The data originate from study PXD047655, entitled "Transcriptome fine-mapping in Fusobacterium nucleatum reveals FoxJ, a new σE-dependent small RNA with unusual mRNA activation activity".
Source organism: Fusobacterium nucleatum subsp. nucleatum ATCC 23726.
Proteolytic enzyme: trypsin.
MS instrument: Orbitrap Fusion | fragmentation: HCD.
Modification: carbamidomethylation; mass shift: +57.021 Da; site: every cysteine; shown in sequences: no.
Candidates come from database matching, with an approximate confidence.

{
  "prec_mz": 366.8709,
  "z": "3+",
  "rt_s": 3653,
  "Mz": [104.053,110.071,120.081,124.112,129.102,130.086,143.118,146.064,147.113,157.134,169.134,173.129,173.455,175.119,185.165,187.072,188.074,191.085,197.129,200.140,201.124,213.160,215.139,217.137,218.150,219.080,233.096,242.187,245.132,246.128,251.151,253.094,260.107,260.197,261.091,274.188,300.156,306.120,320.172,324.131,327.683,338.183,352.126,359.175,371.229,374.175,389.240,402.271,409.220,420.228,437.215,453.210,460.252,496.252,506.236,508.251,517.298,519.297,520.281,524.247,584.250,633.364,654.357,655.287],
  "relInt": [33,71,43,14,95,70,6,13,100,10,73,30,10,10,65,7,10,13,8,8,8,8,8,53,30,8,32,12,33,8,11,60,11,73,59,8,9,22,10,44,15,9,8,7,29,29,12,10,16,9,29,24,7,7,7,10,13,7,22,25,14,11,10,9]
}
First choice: IMSLHDAIAK
Certainty: 99%
Formula: C48H83N13O14S
Monoisotopic mass: 1097.5903 Da
Precursor error: +0.5 ppm
Share of listed intensity explained: 44%
Cleavages seen: 6 of 9
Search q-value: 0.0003
Source protein: Glutaconate CoA-transferase subunit A (gctA, D5RC25)
Residues: 4-13
Observed mass: 1097.591 Da
Marked peaks: 147.113: y(1)+; 218.150: y(2)+; 402.271: y(4)+; 517.298: y(5)+; 654.357: y(6)+; 327.683: y(6)++; 245.132: b(2)+; 129.102: y(1)-H2O+; 130.086: y(1)-NH3+; 200.140: y(2)-H2O+; 201.124: y(2)-NH3+; 217.137: a(2)+; 300.156: internal DAI; 320.172: internal SLH-H2O; 324.131: internal HDA; 338.183: internal SLH; 437.215: internal LHDA; 453.210: internal SLHD; 104.053: imm. M; 110.071: imm. H